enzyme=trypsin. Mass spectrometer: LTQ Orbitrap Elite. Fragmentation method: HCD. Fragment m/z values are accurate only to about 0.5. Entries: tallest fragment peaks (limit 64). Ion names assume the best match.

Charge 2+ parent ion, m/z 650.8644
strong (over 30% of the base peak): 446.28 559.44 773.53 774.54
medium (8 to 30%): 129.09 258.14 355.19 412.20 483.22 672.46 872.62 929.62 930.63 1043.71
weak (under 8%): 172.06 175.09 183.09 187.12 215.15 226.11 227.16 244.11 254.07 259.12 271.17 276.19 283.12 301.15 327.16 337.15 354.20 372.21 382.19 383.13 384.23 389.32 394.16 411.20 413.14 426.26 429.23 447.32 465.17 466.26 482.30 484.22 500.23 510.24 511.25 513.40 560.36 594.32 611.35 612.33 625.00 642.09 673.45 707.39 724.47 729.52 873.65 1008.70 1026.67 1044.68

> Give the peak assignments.
175.09 -> y1 +R, 276.19 -> y2 +T, 389.32 -> y3 +L, 446.28 -> y4 +G, 559.44 -> y5 +I, 672.46 -> y6 +I, 773.53 -> y7 +T, 872.62 -> y8 +V, 929.62 -> y9 +G, 1043.71 -> y10 +N, 129.09 -> b2 +AG, 258.14 -> b3 +E, 372.21 -> b4 +N, 429.23 -> b5 +G, 1026.67 -> y10-NH3, 354.20 -> b4-H2O, 355.19 -> b4-NH3, 411.20 -> b5-H2O, 412.20 -> b5-NH3, 510.24 -> b6-H2O, 511.25 -> b6-NH3, 611.35 -> b7-H2O, 612.33 -> b7-NH3, 724.47 -> b8-H2O, 413.14 -> b5-NH3 M+1, 447.32 -> y4 M+1, 560.36 -> y5 M+1, 673.45 -> y6 M+1, 774.54 -> y7 M+1, 873.65 -> y8 M+1, 930.63 -> y9 M+1, 1044.68 -> y10 M+1

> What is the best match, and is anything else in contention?
AGENGVTIIGLTR
Confidence in the match: 99%
Could also be: none close

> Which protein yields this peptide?
Transcription attenuation protein MtrB (Ccel_1460, B8I1Y8, Ruminiclostridium cellulolyticum), residues 17 to 29.

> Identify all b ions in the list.
b2, b3, b4 and b5.